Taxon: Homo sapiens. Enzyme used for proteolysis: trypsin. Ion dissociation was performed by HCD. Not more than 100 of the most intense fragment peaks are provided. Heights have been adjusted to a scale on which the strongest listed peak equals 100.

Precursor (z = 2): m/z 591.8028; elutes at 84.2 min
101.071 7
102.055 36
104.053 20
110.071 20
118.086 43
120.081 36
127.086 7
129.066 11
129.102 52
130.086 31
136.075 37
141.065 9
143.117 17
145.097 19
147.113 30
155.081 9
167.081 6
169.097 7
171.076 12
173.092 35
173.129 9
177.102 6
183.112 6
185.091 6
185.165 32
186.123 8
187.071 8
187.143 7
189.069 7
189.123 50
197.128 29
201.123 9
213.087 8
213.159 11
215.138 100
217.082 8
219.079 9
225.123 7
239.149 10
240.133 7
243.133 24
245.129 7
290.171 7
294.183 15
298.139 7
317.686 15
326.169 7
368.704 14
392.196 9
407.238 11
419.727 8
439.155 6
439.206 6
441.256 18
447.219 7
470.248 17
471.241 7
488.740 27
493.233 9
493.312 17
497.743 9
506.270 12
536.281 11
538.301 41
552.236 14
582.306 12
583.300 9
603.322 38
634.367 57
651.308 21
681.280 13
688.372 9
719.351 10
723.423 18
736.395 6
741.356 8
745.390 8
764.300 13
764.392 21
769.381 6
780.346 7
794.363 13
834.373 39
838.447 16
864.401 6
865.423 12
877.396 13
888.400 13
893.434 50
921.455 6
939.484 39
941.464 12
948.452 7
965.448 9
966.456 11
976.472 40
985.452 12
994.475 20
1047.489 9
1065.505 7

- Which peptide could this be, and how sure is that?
  1) VIGHEDLETAV (prob. 99%)

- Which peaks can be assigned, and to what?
  893.434: b8; 189.123: y2; 118.086: y1; 976.472: b9-H2O; 102.055: imm(E); 185.165: a2; 488.740: b9-H2O²⁺; 651.308: b6; 764.392: b7; 110.071: imm(H); 994.475: b9; 536.281: b5; 407.238: b4; 213.159: b2; 497.743: b9²⁺; 290.171: y3; 447.219: b8²⁺; 736.395: a7; 439.155: int(GHED)

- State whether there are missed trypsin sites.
  Missed cleavages: none.

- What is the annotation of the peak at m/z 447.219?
  Peak at m/z 447.219, assigned b8²⁺: the first 8 residues (VIGHEDLE), charge 2+.